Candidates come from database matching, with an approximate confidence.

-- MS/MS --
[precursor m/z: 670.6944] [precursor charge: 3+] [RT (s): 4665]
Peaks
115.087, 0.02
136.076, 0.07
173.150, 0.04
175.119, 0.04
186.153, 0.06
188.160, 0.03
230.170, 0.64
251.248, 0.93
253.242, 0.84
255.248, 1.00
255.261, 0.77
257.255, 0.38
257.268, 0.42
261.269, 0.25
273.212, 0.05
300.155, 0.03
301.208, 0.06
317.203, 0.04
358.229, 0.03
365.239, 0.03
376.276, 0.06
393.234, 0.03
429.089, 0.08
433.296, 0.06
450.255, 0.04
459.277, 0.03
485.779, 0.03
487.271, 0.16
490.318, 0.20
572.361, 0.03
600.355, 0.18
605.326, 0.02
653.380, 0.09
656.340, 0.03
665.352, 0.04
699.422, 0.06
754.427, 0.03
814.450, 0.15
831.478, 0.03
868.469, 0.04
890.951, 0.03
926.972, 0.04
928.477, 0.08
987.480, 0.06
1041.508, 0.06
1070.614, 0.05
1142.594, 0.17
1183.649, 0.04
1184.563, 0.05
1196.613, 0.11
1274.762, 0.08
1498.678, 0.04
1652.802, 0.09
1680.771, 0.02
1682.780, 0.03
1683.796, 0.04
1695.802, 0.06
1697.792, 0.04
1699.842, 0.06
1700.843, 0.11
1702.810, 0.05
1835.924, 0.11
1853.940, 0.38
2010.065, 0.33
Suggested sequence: [TMT6plex]-AGELVDRGDNTYGGK[TMT6plex]
Conf.: 99%
Mods: a TMT 6/10/11-plex tag on the N-terminus and a TMT 6/10/11-plex tag on K15
Monoisotopic mass: 2009.0584 Da
Precursor mass error: +1.5 ppm
Explained intensity: 28%
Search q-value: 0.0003
Taxon: Cyprinodon variegatus
Precursor neutral mass: 2009.061 Da
Annotated peaks: intact tag = 230.170; p = 2010.065; y_3 = 490.318; b_4 = 600.355; b_9 = 1142.594; b_3 = 487.271; b_6 = 814.450; y_9 = 1196.613; y_4 = 653.380; imm. Y = 136.076; y_2 = 433.296; b_5 = 699.422; y_1 = 376.276; b_1 = 301.208; a_1 = 273.212; y_6 = 868.469; a_3 = 459.277; a_4 = 572.361; b_2 = 358.229; b_7++ = 485.779; y_5 = 754.427

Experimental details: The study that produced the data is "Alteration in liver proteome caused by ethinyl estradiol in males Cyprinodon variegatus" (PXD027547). Source species: Cyprinodon variegatus. Recorded for this sample: run type: fraction series; material: liver; sex: male; TMT mix: 5 ethinyl estradiol 100 ng/L pools and 5 solvent control (DMSO) pools; time: 7 days exposure. Enzyme used for proteolysis: trypsin. Note that the instrument was LTQ Orbitrap Elite.